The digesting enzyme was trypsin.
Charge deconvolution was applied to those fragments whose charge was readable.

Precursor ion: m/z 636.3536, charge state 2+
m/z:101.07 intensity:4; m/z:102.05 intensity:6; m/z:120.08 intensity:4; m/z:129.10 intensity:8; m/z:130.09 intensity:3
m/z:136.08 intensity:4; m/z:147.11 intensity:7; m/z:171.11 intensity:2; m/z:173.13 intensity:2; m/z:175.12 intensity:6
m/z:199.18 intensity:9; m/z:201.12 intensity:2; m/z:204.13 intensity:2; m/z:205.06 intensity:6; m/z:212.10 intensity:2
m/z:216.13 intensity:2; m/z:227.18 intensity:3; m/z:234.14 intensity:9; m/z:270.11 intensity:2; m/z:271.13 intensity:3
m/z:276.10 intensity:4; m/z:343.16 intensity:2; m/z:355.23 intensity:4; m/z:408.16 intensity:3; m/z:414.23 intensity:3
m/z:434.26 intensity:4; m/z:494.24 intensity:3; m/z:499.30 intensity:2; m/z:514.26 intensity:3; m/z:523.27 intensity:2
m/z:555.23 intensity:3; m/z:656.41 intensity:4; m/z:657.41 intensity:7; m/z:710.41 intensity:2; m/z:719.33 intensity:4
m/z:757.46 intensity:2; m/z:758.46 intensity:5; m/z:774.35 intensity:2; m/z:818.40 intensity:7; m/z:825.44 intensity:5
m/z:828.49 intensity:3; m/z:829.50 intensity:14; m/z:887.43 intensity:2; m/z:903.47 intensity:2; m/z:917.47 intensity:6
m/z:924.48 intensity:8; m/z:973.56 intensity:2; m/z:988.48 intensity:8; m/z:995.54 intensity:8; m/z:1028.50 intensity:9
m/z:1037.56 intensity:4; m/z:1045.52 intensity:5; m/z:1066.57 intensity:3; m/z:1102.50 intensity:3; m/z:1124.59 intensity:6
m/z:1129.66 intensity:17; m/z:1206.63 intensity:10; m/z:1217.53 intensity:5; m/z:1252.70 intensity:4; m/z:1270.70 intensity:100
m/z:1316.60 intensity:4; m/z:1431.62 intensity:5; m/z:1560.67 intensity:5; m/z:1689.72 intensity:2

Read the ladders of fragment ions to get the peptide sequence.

Charge 2+ and m/z 636.3536 put the neutral mass of the precursor at 1270.693 Da.

y series, read from the C-terminus, beginning at water plus a proton (19.018):
y1 147.11: +128.09 = K
y? 719.33: +572.22 = a gap (residues unknown)
y? 818.40: +99.07 = V
y? 917.47: +99.07 = V
y? 1045.52: +128.05 = Q
What is left from the last y ion to MH+: 226.18 = a mass that would fit L/I + L/I

b ladder, read from the N-terminal end, beginning with a proton (1.007):
b2 227.18: +226.17 = a mass that would fit L/I + L/I
b3 355.23: +128.05 = Q
b? 828.49: +473.26 = a gap (residues unknown)
Spacing between the final b ion and MH+ minus water: 425.20 = a gap (residues unknown)

The complement of y 719.33 lies 275.11 from b 828.49: a gap that may be F + Q, or K + M(+15.99), or M(+15.99) + Q (this step gives no order)
The complement of y 147.11 lies 297.11 from b 828.49: a gap that may be C(+57.02) + H (this step gives no order)

Result: [gap 226.17]QVV[gap 275.11][gap 297.11]K, incomplete where a mass is shown.

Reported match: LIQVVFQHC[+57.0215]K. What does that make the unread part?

226.17 Da is LI, whose residues add up to 226.168.
275.11 Da is FQ, whose residues add up to 275.127.
297.11 Da is HC[+57.0215], whose residues add up to 297.090.
Its calculated mass is 1270.686 Da, and the precursor gives 1270.693.

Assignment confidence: highly likely
Ion assignments: 101.07 -> immonium Q | 120.08 -> immonium F | 129.10 -> y1-H2O | 130.09 -> y1-NH3 | 147.11 -> y1 | 199.18 -> a2 | 227.18 -> b2 | 355.23 -> b3 | 523.27 -> y8++ | 555.23 -> y4-NH3 | 719.33 -> y5 | 818.40 -> y6 | 828.49 -> b7 | 917.47 -> y7 | 1028.50 -> y8-NH3 | 1045.52 -> y8